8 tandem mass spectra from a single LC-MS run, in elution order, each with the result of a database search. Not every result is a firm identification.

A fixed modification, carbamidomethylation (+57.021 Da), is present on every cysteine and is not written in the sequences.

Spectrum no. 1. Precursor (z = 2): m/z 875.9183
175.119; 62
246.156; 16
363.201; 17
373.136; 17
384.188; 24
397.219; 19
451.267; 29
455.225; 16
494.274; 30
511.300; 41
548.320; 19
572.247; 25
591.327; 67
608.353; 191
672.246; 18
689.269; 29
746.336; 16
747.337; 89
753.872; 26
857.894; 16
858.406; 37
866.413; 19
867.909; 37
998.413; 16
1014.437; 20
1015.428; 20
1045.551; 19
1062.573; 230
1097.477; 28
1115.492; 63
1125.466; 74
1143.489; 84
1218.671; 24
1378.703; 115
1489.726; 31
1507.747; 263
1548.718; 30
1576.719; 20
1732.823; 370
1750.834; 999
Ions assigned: 175.119: y1 +R | 246.156: y2 +A | 511.300: y5 +PPA | 608.353: y6 +P | 1062.573: y10 | 1218.671: y11 +R | 1378.703: y12 +C | 1507.747: y13 +E | 373.136: b3 +QDE | 689.269: b5 +CR | 1015.428: b8 +PTQ | 1143.489: b9 +Q | 572.247: b9++ | 1576.719: b14 | 397.219: y4-NH3 | 494.274: y5-NH3 | 591.327: y6-NH3 | 1045.551: y10-NH3 | 1489.726: y13-H2O | 672.246: b5-NH3 | 1125.466: b9-H2O | 1115.492: a9 | 1548.718: a14 | 1750.834: parent | 363.201: int(PPPA) | 455.225: int(PTQQ)
First choice: QDECRPTQQPPPAAR [moderate]

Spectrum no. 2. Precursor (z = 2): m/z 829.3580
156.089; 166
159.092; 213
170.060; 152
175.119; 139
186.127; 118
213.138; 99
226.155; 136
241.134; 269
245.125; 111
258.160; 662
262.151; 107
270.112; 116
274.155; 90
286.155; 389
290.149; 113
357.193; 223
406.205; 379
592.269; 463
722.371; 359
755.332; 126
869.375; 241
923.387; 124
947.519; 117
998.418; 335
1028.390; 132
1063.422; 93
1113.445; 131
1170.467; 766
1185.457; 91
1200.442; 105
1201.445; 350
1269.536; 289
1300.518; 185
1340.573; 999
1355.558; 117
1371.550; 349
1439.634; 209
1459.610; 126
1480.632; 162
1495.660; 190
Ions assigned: 175.119: y1 +R | 262.151: y2 +S | 406.205: y4 +GS | 592.269: y6 +GE | 755.332: y7 +Y | 869.375: y8 +N | 998.418: y9 +E | 1113.445: y10 +D | 1170.467: y11 +G | 1269.536: y12 +V | 1340.573: y13 +A | 1439.634: y14 +V | 245.125: y2-NH3 | 290.149: a2 | 159.092: immonium W
First choice: W(+31.99)VAVGDENYGEGSSR [moderate]

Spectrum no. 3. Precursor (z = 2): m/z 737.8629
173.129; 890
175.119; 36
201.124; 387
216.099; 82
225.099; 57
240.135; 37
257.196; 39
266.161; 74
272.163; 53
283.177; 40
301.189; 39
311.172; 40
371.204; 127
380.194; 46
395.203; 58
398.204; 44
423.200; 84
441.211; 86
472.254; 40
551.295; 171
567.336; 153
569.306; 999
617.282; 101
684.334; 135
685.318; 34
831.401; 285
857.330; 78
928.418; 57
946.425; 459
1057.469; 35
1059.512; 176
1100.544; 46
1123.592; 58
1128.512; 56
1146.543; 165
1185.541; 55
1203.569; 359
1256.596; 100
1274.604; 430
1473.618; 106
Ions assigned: 371.204: y3 +SHK | 472.254: y4 +T | 569.306: y5 +P | 684.334: y6 +D | 831.401: y7 +F | 946.425: y8 +D | 1059.512: y9 +L | 1146.543: y10 +S | 1203.569: y11 +G | 1274.604: y12 +A | 201.124: b2 +SI | 272.163: b3 +A | 266.161: y2-H2O | 551.295: y5-H2O | 928.418: y8-H2O | 1256.596: y12-H2O | 311.172: b4-H2O | 398.204: b5-H2O | 173.129: a2 | 216.099: int(AGS) | 225.099: int(SH) | 423.200: int(PTSH)
First choice: SIAGSLDFDPTSHK [very strong]
Chemical formula: C64H99N17O23
Share of listed intensity explained: 83%
Bonds covered: 10 of 13

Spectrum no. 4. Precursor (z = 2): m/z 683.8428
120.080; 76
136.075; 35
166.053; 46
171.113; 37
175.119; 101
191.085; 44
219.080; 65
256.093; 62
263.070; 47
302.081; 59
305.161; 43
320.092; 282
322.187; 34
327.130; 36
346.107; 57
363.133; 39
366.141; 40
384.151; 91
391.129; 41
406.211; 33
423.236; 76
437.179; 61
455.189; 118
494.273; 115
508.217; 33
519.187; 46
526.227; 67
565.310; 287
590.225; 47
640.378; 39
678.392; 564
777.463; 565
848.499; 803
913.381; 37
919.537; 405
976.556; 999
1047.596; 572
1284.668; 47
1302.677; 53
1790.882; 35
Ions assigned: none made
First choice: unassigned

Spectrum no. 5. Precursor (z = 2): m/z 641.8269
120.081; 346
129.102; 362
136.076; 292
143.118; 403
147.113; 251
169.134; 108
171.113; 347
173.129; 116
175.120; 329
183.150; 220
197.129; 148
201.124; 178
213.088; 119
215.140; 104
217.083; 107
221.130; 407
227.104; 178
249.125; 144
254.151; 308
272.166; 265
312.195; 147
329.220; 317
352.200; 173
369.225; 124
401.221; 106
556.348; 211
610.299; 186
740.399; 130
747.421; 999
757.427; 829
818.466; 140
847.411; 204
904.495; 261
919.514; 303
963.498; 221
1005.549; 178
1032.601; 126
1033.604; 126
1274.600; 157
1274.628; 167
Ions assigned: 175.120: y1 +R | 272.166: y2 +P | 369.225: y3 +P | 352.200: y3-NH3
First choice: MPDSTTAPLPPR [very weak]

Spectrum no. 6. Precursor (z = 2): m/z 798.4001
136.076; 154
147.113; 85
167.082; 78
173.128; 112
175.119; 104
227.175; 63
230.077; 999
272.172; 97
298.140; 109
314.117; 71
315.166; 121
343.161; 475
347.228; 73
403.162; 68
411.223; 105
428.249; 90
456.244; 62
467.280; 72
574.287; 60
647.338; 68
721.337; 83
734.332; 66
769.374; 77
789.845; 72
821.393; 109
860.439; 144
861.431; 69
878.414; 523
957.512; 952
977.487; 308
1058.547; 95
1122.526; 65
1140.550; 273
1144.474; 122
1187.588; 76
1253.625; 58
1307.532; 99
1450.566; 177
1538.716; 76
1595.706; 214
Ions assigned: 147.113: y1 +K | 347.228: y3 +LS | 647.338: y6 +GNE | 821.393: y8 +SS | 878.414: y9 +G | 977.487: y10 +V | 1140.550: y11 +Y | 1253.625: y12 +L | 230.077: b2 +N(+0.98)N | 343.161: b3 +L | 456.244: b4 +L | 1122.526: y11-H2O | 315.166: a3 | 428.249: a4 | 227.175: int(LL) | 136.076: immonium Y
First choice: N(+0.98)NLLYVGSSGNELSK [weak] / NN(+0.98)LLYVGSSGNELSK [weak]
Localization is not certain.

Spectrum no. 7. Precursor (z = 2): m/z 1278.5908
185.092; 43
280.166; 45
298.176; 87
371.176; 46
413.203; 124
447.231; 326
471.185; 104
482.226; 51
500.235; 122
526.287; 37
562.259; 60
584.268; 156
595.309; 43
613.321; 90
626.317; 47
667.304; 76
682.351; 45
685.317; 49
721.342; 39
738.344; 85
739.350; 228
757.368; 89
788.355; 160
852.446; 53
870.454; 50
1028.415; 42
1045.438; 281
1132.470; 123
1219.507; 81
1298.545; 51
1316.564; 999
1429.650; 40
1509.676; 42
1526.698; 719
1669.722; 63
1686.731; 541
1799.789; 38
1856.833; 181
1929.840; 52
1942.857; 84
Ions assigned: 447.231: y4 | 562.259: y5 +D | 788.355: y7 +PE | 1045.438: y9 +PC | 1132.470: y10 +S | 1219.507: y11 +S | 1316.564: y12 +P | 1429.650: y13 +L | 1526.698: y14 +P | 1686.731: y15 +C | 1799.789: y16 +I | 1856.833: y17 +G | 185.092: b2 +SP | 298.176: b3 +L | 500.235: b5 +SD | 613.321: b6 +L | 757.368: b8 +SG | 870.454: b9 +I | 1028.415: y9-NH3 | 1298.545: y12-H2O | 1509.676: y14-NH3 | 1669.722: y15-NH3 | 280.166: b3-H2O | 482.226: b5-H2O | 595.309: b6-H2O | 682.351: b7-H2O | 852.446: b9-H2O | 371.176: int(ICP) | 413.203: int(PLSD) | 526.287: int(PLSDL)
First choice: SPLSDLSGICPLPSSPCPEDASNR [moderate]

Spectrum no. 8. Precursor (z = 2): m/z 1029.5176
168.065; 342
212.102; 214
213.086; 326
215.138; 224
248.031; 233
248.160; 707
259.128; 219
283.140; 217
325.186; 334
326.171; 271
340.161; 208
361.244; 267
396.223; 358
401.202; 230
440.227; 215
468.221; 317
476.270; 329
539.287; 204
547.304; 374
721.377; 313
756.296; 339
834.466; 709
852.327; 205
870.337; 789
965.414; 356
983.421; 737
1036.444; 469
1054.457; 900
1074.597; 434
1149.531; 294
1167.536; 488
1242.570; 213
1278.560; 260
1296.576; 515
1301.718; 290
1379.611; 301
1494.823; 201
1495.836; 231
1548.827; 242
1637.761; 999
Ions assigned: 248.160: y2 +TK | 361.244: y3 +I | 476.270: y4 +D | 547.304: y5 +A | 1074.597: y10 | 1301.718: y12 +NI | 756.296: b6 | 870.337: b7 +N | 983.421: b8 +I | 1054.457: b9 +A | 1167.536: b10 +L | 1296.576: b11 +E | 213.086: b2-H2O | 852.327: b7-H2O | 965.414: b8-H2O | 1036.444: b9-H2O | 1149.531: b10-H2O | 1278.560: b11-H2O | 1379.611: b12-H2O | 215.138: int(TI) | 401.202: int(TIAD)
First choice: ETEQMHNIALETIADITK as its M+1 isotope [very strong]
Chemical formula: C87H145N23O32S
Share of listed intensity explained: 59%
Bonds covered: 10 of 17

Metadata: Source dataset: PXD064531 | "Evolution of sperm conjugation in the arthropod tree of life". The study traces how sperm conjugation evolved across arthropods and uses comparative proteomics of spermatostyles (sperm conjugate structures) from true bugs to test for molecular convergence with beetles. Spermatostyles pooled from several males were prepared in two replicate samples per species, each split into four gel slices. Protein digestion was performed with trypsin. Acquired on Orbitrap Fusion Lumos.